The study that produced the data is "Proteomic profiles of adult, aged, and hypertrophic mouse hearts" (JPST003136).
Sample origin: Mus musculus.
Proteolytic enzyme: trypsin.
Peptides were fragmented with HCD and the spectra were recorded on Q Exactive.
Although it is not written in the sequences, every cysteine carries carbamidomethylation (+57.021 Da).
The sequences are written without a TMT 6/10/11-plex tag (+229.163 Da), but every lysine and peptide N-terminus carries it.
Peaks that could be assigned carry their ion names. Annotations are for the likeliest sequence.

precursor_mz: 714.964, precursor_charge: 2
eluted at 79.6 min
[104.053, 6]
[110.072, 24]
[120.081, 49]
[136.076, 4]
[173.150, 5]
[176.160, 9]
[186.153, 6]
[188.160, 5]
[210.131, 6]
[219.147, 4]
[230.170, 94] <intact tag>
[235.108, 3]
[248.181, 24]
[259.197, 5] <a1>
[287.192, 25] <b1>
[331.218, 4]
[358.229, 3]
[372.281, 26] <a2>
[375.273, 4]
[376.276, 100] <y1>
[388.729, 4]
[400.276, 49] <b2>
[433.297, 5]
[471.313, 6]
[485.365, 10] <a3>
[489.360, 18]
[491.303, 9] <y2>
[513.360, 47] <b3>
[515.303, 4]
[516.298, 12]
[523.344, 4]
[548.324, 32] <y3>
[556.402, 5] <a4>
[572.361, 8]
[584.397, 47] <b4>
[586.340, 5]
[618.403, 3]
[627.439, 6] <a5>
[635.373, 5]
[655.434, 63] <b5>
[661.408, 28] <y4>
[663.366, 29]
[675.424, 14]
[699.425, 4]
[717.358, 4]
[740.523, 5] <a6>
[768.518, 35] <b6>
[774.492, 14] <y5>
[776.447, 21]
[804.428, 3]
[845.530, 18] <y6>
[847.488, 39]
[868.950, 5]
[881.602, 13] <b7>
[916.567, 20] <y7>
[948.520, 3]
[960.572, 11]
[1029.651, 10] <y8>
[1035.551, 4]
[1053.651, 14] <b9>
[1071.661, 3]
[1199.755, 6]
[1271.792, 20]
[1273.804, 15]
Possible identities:
1) GLLAAILGDK | 99%
Modified residues: only the fixed ones
Matched intensity: 62%
Bonds covered: 9 of 9
Species: Mus musculus
Observed mass: 1427.913 Da
Peptide ends: one end was not made by the enzyme
Order not fixed by the main ion series: none